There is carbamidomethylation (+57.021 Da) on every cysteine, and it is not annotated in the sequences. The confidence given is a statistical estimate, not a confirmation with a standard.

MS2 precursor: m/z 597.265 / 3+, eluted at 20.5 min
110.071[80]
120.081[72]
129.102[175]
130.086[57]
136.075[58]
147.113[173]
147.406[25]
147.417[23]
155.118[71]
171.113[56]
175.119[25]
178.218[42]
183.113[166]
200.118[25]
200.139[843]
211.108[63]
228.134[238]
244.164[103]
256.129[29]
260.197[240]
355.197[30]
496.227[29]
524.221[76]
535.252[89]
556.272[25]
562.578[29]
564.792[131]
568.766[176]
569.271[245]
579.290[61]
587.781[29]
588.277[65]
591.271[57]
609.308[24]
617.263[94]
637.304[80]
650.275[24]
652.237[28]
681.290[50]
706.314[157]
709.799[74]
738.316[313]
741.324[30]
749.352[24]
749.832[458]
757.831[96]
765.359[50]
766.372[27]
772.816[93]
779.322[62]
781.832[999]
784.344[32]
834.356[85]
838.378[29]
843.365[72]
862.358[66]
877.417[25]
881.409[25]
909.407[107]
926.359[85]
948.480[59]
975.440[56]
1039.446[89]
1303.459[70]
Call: NLSGGQGHIM(+15.99)EDCDLK
P(correct): 0.99
Other candidates: -
Mods: oxidation on M10
Calculated mass: 1788.7771 Da
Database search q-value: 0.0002
Fragment matches: {"110.07": "imm H", "129.10": "y1-18", "130.09": "y1-17", "147.11": "y1", "200.14": "a2", "211.11": "b2-17", "228.13": "b2", "260.20": "y2", "535.25": "y4", "617.26": "y10^2+", "650.28": "y5", "681.29": "y11^2+", "706.31": "y13-64^2+", "709.80": "y12^2+", "738.32": "y13^2+", "749.83": "y14-64^2+", "772.82": "y14-18^2+", "779.32": "y6", "781.83": "y14^2+", "838.38": "y15^2+", "862.36": "y7-64", "926.36": "y7", "975.44": "y8-64", "1039.45": "y8"}

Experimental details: Experimental condition: run type: standard; material: synthetic tryptic peptide pool. Recorded with HCD fragmentation (instrument: Orbitrap Fusion ETD). These are synthetic peptides, not a digest.